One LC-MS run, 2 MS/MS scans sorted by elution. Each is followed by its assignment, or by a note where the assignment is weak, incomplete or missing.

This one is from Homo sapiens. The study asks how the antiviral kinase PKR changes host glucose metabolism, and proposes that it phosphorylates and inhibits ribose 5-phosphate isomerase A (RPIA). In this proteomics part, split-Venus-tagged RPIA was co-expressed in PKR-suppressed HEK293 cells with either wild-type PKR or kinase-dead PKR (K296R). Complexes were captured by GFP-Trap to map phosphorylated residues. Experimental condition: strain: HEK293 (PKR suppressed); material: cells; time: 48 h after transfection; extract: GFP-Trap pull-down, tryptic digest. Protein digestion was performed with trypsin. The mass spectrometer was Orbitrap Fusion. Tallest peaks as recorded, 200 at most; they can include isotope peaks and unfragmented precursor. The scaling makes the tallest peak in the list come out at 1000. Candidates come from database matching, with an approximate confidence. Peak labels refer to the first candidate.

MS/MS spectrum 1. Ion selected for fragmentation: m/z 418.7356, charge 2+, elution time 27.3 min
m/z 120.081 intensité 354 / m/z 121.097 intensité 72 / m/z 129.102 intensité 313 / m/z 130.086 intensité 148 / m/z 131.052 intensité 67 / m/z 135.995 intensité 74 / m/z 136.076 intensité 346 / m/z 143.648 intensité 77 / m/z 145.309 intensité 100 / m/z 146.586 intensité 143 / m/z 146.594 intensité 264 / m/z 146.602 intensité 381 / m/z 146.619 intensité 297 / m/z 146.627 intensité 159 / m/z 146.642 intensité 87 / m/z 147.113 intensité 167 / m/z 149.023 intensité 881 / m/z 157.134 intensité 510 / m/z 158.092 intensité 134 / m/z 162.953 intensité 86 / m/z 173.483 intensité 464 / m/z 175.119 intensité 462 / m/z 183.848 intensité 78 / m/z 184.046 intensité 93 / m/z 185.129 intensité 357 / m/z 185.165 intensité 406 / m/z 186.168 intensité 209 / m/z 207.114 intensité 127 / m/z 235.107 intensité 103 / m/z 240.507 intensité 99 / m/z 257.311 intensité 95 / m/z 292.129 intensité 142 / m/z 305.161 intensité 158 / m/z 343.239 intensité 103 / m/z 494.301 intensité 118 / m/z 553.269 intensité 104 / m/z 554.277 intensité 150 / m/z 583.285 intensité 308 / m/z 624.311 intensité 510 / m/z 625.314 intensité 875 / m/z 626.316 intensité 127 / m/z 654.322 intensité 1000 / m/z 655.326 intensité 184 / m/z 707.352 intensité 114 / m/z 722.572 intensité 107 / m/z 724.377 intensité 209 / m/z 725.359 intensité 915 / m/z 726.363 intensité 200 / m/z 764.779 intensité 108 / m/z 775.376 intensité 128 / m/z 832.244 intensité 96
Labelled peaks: none
Peptide candidates: no reliable match

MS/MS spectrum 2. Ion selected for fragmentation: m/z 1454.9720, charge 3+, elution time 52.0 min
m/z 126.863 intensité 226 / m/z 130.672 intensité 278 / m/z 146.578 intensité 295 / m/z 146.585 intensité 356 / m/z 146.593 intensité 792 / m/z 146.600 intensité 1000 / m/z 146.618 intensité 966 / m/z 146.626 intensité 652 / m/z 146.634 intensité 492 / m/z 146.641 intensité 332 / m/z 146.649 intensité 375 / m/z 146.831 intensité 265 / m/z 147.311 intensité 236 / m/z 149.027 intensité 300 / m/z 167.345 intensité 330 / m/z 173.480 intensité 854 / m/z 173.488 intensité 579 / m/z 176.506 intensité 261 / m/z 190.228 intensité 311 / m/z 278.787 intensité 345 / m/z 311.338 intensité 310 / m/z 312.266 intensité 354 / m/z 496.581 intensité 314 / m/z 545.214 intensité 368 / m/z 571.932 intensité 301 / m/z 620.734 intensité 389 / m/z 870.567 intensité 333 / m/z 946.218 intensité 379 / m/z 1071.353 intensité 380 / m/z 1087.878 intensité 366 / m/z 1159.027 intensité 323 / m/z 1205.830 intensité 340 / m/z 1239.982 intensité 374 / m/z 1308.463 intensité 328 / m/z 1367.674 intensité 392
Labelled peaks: none
Peptide candidates: no confident match